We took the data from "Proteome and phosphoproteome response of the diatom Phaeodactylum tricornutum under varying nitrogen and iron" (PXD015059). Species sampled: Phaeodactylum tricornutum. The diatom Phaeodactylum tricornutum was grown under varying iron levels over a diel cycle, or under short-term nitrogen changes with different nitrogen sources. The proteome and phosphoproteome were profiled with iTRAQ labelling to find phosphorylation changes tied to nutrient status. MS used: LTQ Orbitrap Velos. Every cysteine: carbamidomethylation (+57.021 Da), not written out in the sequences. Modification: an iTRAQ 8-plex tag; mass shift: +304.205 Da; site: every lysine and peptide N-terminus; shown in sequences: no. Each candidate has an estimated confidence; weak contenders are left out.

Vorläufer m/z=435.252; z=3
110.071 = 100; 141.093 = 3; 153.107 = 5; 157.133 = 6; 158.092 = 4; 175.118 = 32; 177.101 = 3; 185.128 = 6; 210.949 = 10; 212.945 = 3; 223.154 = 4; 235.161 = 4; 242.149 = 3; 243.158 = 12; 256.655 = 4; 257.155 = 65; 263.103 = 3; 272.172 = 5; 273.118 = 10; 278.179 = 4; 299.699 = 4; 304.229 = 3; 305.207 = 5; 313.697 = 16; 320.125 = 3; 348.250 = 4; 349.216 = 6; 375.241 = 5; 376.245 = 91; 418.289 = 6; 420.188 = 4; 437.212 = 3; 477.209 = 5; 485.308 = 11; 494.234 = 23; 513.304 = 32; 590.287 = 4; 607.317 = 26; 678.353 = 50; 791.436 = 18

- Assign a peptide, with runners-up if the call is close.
  AHLALGFDR, firm, 99%

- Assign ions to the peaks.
  immonium H: 110.071
internal-LA-CO: 157.133
y1-NH3: 158.092
y1: 175.118
internal-LA: 185.128
internal-ALG: 242.149
b2++: 257.155
internal-FD: 263.103
y2-NH3: 273.118
intact tag: 305.207
b3++: 313.697
internal-GFD: 320.125
a1: 348.250
b4++: 349.216
b1: 376.245
y3-NH3: 420.188
y3: 437.212
y4-NH3: 477.209
a2: 485.308
y4: 494.234
b2: 513.304
y5-NH3: 590.287
y5: 607.317
y6: 678.353
y7: 791.436

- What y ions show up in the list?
  y1, y3, y4, y5, y6 and y7.

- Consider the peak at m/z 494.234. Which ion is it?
  At m/z 494.234: y4, corresponding to the last 4 residues (GFDR), charge 1+.